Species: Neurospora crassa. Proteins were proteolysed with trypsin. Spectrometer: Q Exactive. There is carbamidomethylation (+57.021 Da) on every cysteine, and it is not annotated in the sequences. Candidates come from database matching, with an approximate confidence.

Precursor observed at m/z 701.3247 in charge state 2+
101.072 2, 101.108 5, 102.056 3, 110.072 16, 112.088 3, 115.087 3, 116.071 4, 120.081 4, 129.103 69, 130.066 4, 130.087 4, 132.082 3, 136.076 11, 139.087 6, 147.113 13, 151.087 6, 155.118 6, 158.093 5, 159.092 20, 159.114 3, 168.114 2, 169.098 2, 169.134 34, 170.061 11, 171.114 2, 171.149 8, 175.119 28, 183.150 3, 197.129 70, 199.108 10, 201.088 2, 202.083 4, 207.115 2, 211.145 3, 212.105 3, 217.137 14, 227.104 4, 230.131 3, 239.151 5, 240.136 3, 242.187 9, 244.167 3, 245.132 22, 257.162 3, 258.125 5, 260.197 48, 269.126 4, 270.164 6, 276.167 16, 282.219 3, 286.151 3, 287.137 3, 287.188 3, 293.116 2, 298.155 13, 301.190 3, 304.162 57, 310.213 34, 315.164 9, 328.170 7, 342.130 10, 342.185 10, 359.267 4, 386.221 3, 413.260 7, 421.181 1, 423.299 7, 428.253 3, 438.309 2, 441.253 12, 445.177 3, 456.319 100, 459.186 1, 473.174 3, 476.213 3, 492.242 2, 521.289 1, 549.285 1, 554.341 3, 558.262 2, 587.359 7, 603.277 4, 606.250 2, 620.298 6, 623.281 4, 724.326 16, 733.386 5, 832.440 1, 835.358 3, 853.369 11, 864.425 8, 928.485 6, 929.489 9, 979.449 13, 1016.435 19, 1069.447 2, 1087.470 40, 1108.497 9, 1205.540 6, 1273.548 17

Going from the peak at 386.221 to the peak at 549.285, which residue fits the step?
Measured gap 163.064 versus residue mass 163.063: a match to tyrosine (Y).

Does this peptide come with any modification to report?
Negative.

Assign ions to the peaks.
y1 +R (175.12); y2 +E (304.16); y4 +GD (476.21); y5 +F (623.28); y6 +T (724.33); y7 +E (853.37); y8 +Y (1016.44); y9 +A (1087.47); y10 +W (1273.55); b3 +KWA (386.22); b4 +Y (549.29); b8++ (492.24); y1-NH3 (158.09); y2-H2O (286.15); y2-NH3 (287.14); y4-NH3 (459.19); y5-NH3 (606.25); y7-H2O (835.36); y9-H2O (1069.45); b2-NH3 (298.16); a1 (101.11); a2 (287.19); a4 (521.29); E immonium (102.06); R-NH3 immonium (112.09); F immonium (120.08); Y immonium (136.08); W immonium (159.09)

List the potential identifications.
KWAYETFGDER - 99%

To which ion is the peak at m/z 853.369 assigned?
At m/z 853.369 the ion is y7, which denotes the last 7 residues (ETFGDER), charge 1+.